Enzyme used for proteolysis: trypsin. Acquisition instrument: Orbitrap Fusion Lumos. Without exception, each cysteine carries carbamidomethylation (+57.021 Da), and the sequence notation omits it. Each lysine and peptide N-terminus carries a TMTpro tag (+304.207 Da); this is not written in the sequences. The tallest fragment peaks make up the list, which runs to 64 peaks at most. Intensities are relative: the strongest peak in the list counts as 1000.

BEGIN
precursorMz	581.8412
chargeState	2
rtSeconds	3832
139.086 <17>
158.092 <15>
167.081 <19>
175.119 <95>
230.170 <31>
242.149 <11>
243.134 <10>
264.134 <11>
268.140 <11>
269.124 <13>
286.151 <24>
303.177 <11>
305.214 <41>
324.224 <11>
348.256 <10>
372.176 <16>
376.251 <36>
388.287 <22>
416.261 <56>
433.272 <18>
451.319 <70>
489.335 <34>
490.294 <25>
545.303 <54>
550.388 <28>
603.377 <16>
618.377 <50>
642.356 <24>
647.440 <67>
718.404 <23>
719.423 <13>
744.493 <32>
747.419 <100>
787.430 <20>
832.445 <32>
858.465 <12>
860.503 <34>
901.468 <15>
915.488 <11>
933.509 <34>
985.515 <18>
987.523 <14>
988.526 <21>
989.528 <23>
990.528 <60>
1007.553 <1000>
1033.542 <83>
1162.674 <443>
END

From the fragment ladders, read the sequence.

Precursor m/z = 581.8412, charge = 2+, neutral mass = 1161.668 Da.

From the C-terminus, the y series, with water plus one proton (19.018) as its origin:
y1 175.119: +156.101 = R
y2 303.177: +128.058 = Q
y3 416.261: +113.084 = L/I
y4 545.303: +129.042 = E
y6 787.430: +242.127 = possibly E + L/I (order not shown)
Last y ion to whole peptide (MH+): 375.25 = A with the terminal +304.21

b series from the N-terminal end, starting value H+ (1.007):
b1 376.251: +375.244 = A with the terminal +304.21
b2 489.335: +113.084 = L/I
b3 618.377: +129.042 = E
b4 747.419: +129.042 = E
b5 860.503: +113.084 = L/I
From the last b ion to the whole peptide (MH+, less water): 284.16 = possibly Q + R (order not shown)

The match is ALEELQR (calculated mass 1161.668 Da). The mass differences alone cannot distinguish L from I.

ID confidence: 99%
Fragment annotation: y(1) (175.119), y(2) (303.177), y(3) (416.261), y(4) (545.303), y(6) (787.430), b(1) (376.251), b(2) (489.335), b(3) (618.377), b(4) (747.419), b(5) (860.503), y(1)-NH3 (158.092), y(2)-NH3 (286.151), a(1) (348.256), a(4) (719.423), p (1162.674), cleaved tag (305.214)